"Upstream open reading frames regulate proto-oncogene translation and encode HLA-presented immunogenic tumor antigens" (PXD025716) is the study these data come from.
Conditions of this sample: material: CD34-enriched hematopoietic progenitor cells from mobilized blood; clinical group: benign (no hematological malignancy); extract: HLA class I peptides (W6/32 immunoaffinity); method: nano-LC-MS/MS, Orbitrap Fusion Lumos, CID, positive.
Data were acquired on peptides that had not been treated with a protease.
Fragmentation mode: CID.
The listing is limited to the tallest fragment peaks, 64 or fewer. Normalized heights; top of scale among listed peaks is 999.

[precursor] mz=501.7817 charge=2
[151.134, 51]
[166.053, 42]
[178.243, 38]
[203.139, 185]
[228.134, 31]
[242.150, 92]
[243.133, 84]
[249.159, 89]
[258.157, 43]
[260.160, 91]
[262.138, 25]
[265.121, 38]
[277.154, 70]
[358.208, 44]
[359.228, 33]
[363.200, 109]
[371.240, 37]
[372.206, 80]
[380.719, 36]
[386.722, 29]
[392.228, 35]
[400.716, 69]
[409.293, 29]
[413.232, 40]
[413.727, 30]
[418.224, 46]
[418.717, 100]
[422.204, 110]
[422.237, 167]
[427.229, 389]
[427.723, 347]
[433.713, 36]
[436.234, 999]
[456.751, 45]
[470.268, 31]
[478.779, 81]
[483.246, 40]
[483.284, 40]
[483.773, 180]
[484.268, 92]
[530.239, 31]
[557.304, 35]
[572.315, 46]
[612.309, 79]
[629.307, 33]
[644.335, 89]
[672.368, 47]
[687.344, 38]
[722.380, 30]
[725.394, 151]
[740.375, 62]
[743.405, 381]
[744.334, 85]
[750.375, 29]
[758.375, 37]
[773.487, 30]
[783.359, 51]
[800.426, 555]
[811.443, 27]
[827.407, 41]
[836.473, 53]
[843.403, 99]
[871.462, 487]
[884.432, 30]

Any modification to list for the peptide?
None.

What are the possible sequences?
TRIEGSVQL (99%)

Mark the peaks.
* 228.134 = internal-VQ
* 242.150 = y2-18
* 243.133 = y2-17
* 258.157 = b2
* 260.160 = y2
* 359.228 = y3
* 363.200 = b7-18^2
* 371.240 = b3
* 372.206 = b7^2
* 427.229 = b8-18^2
* 427.723 = b8-17^2
* 436.234 = b8^2
* 557.304 = b5
* 644.335 = b6
* 725.394 = b7-18
* 743.405 = b7
* 871.462 = b8

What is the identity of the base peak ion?
Peak at m/z 436.234, assigned b8^2: the first 8 residues (TRIEGSVQ), charge 2+.